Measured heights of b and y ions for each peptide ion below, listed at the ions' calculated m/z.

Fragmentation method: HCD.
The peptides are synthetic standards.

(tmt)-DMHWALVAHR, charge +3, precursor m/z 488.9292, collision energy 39
x=175.119 y=68 "y1"
x=307.152 y=12 "b3 2+"
x=312.178 y=7 "y2"
x=345.197 y=100 "b1"
x=383.215 y=17 "y3"
x=400.192 y=13 "b4 2+"
x=435.710 y=14 "b5 2+"
x=476.238 y=82 "b2"
x=482.283 y=23 "y4"
x=595.367 y=28 "y5"
x=613.297 y=65 "b3"
x=666.405 y=37 "y6"
x=799.376 y=2 "b4"
x=852.484 y=10 "y7"
x=870.413 y=2 "b5"

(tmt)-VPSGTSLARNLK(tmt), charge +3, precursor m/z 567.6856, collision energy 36
x=329.239 y=43 "b1"
x=376.276 y=12 "y1"
x=415.774 y=1 "y5 2+"
x=489.360 y=5 "y2"
x=513.323 y=1 "b3"
x=549.827 y=4 "b9 2+"
x=570.345 y=1 "b4"
x=594.867 y=2 "y9 2+"
x=603.403 y=9 "y3"
x=606.849 y=2 "b10 2+"
x=638.383 y=3 "y10 2+"
x=663.391 y=2 "b11 2+"
x=671.393 y=3 "b5"
x=686.909 y=100 "y11 2+"
x=758.425 y=7 "b6"
x=871.509 y=2 "b7"
x=942.546 y=1 "b8"
x=1372.811 y=1 "y11"

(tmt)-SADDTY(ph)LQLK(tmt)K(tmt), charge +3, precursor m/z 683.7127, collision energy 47
x=317.202 y=58 "b1"
x=367.270 y=9 "y2 2+"
x=376.276 y=100 "y1"
x=388.239 y=28 "b2"
x=423.812 y=12 "y3 2+"
x=487.842 y=6 "y4 2+"
x=503.266 y=78 "b3"
x=544.384 y=8 "y5 2+"
x=618.293 y=94 "b4"
x=719.341 y=40 "b5"
x=733.534 y=16 "y2"
x=773.936 y=3 "y8 2+"
x=837.431 y=2 "b10 2+"
x=846.618 y=11 "y3"
x=962.371 y=15 "b6"
x=974.676 y=7 "y4"
x=1075.455 y=8 "b7"
x=1087.760 y=2 "y5"
x=1203.513 y=6 "b8"

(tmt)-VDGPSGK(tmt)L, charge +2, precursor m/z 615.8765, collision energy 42
x=329.239 y=30 "b1"
x=444.266 y=100 "b2"
x=489.360 y=9 "y2"
x=501.287 y=19 "b3"
x=546.381 y=14 "y3"
x=550.329 y=5 "b7 2+"
x=598.340 y=2 "b4"
x=633.413 y=5 "y4"
x=685.372 y=6 "b5"
x=730.466 y=13 "y5"
x=742.393 y=5 "b6"
x=787.488 y=62 "y6"
x=902.514 y=20 "y7"

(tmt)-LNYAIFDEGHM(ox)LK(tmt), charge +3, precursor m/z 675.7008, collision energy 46
x=343.254 y=31 "b1"
x=376.276 y=57 "y1"
x=457.297 y=74 "b2"
x=489.360 y=52 "y2"
x=620.361 y=83 "b3"
x=636.395 y=4 "y3"
x=691.398 y=100 "b4"
x=804.482 y=36 "b5"
x=951.550 y=7 "b6"
x=1066.577 y=19 "b7"
x=1195.620 y=5 "b8"
x=1252.641 y=6 "b9"

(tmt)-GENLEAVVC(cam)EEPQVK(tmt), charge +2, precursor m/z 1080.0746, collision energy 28
x=376.276 y=50 "y1"
x=416.234 y=13 "b2"
x=475.344 y=19 "y2"
x=530.277 y=10 "b3"
x=643.361 y=17 "b4"
x=700.456 y=100 "y4"
x=772.404 y=39 "b5"
x=829.498 y=13 "y5"
x=843.441 y=27 "b6"
x=942.509 y=51 "b7"
x=958.541 y=7 "y6"
x=1041.578 y=47 "b8"
x=1118.571 y=29 "y7"
x=1201.608 y=10 "b9"
x=1217.640 y=39 "y8"
x=1316.708 y=20 "y9"
x=1330.651 y=13 "b10"
x=1387.745 y=14 "y10"
x=1459.694 y=49 "b11"
x=1516.788 y=11 "y11"
x=1783.873 y=7 "b14"

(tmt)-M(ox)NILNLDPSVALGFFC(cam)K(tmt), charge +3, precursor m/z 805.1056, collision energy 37
x=342.191 y=5 "y3 2+"
x=376.276 y=78 "y1"
x=415.725 y=4 "y4 2+"
x=491.249 y=10 "b2"
x=536.306 y=61 "y2"
x=604.333 y=36 "b3"
x=683.375 y=57 "y3"
x=717.417 y=36 "b4"
x=830.443 y=28 "y4"
x=831.460 y=47 "b5"
x=887.465 y=100 "y5"
x=944.544 y=28 "b6"
x=1000.549 y=32 "y6"
x=1059.571 y=99 "b7"
x=1071.586 y=22 "y7"
x=1243.655 y=4 "b9"
x=1354.739 y=6 "y10"